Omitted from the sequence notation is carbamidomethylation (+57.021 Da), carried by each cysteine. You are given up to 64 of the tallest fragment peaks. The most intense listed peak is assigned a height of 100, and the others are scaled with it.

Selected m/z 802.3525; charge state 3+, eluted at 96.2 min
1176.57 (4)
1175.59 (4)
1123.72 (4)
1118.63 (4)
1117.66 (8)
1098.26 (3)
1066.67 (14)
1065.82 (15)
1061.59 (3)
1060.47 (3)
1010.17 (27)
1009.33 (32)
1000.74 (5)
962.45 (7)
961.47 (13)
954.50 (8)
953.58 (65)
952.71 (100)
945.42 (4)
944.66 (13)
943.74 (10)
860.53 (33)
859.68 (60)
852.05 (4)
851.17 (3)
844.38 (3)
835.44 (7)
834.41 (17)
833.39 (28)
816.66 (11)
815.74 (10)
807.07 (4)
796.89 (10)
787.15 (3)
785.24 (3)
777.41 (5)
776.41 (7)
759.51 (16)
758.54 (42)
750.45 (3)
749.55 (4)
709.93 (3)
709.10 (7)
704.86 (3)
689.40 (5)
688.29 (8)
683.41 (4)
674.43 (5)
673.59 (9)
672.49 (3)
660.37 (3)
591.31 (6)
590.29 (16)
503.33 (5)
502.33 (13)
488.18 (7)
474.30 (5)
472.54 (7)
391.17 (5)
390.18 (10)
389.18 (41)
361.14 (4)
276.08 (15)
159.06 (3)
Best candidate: CDLLWSDPDKDVQGWGENDR (firm, 99%)
Mods: only the fixed ones | Molecular formula: C102H149N29O37S | Error: -1.4 ppm | Explained intensity: 60% | Bonds covered: 11 of 19 | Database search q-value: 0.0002 | Observed mass: 2404.036 Da | Cleavage: one end was not made by the enzyme | Residues whose order the peaks leave open: C1-D2, S6-D7, P8-K10, G16-R20
Labelled peaks: {"590.29": "y(5)", "776.41": "y(6)", "833.39": "y(7)", "961.47": "y(8)", "1060.47": "y(9)", "1175.59": "y(10)", "758.54": "y(13)++", "859.68": "y(15)++", "952.71": "y(16)++", "1009.33": "y(17)++", "1065.82": "y(18)++", "276.08": "b(2)", "389.18": "b(3)", "502.33": "b(4)", "688.29": "b(5)", "673.59": "b(11)++", "361.14": "a(3)", "474.30": "a(4)", "660.37": "a(5)", "815.74": "b(14)++ or y(14)++", "159.06": "imm. W", "390.18": "b(3) 13C", "503.33": "b(4) 13C", "591.31": "y(5) 13C", "689.40": "b(5) 13C", "834.41": "y(7) 13C", "962.45": "y(8) 13C", "1176.57": "y(10) 13C"}

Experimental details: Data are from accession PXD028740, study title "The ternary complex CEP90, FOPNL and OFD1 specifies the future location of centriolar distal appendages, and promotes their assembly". In terms of species, the sample is from Homo sapiens. The sample: strain: HEK293 Flp-In T-REx; material: centrosome-nucleus complexes; extract: streptavidin pull-down (BioID). The protease used was trypsin. Acquisition details: instrument Orbitrap Fusion, fragmentation CID. The fragment scans are low resolution (about ±0.5 m/z).